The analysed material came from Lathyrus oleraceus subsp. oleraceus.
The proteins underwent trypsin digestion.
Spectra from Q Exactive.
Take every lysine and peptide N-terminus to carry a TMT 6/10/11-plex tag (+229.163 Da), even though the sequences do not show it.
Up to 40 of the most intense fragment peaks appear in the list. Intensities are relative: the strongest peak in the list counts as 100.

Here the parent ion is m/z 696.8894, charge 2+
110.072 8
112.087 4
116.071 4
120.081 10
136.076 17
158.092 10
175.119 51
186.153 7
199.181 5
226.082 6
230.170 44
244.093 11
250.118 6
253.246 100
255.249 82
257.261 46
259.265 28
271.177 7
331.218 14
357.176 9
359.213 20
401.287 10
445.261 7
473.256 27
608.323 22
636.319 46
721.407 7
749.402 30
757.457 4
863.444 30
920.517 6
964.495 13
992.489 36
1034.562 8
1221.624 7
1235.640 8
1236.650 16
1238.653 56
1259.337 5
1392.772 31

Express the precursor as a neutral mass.
Taking the proton mass 1.00728 off the m/z and then multiplying by 2 gives 1391.764 Da.

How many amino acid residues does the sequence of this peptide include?
9 amino acid residues.

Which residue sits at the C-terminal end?
Arginine, R.

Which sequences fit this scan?
ENYINELIR [very high]

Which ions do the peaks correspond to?
- 112.087: imm(R-NH3)
- 136.076: imm(Y)
- 158.092: y1-NH3
- 175.119: y1
- 226.082: NE-H2O internal
- 230.170: cleaved tag
- 244.093: NE internal
- 271.177: y2-NH3
- 331.218: a1
- 357.176: INE internal
- 359.213: b1
- 401.287: y3
- 445.261: a2
- 473.256: b2
- 608.323: a3
- 636.319: b3
- 721.407: a4
- 749.402: b4
- 757.457: y6
- 863.444: b5
- 920.517: y7
- 964.495: a6
- 992.489: b6
- 1034.562: y8
- 1392.772: prec

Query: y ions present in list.
y1, y3, y6, y7 and y8.

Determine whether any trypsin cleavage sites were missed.
Missed cleavages: none.